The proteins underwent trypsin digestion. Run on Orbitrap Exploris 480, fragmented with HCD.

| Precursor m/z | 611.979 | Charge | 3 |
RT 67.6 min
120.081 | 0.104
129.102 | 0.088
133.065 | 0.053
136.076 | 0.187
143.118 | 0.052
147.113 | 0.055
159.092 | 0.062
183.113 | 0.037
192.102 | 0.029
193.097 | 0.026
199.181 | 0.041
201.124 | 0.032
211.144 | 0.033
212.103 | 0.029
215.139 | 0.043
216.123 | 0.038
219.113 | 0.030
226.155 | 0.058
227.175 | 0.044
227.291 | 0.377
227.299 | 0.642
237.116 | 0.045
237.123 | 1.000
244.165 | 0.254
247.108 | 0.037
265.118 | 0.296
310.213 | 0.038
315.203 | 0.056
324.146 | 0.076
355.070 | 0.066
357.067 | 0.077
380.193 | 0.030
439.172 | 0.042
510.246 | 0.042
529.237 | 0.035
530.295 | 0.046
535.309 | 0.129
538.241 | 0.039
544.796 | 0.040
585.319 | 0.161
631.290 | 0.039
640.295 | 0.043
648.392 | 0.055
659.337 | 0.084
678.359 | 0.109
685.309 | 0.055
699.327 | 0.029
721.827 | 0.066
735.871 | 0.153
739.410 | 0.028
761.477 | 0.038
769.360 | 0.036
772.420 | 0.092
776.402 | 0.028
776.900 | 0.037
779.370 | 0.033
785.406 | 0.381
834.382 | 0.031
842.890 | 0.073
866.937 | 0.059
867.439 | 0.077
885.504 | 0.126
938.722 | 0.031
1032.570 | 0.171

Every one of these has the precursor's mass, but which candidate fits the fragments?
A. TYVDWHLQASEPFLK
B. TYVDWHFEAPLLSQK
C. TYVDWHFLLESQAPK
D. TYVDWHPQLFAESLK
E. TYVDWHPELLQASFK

Option: C; peptide: TYVDWHFLLESQAPK. Matching b and y ions: 8 for A, 9 for B, 14 for C, 8 for D and 8 for E.

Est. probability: 99%
Peak identities: 120.08: imm. F, 129.10: y1-H2O, 136.08: imm. Y, 147.11: y1, 159.09: imm. W, 199.18: LL-CO internal, 226.16: y2-H2O, 227.18: LL internal, 237.12: a2, 244.17: y2, 247.11: b2-H2O, 265.12: b2, 315.20: y3, 324.15: WH internal, 439.17: DWH internal, 530.30: y5, 538.24: VDWH internal, 585.32: y10 2+, 659.34: y6, 678.36: y11 2+, 735.87: y12 2+, 772.42: y7, 776.40: y13-H2O 2+, 776.90: y13-NH3 2+, 785.41: y13 2+, 866.94: y14 2+, 867.44: y14 2+ iso1, 885.50: y8, 1032.57: y9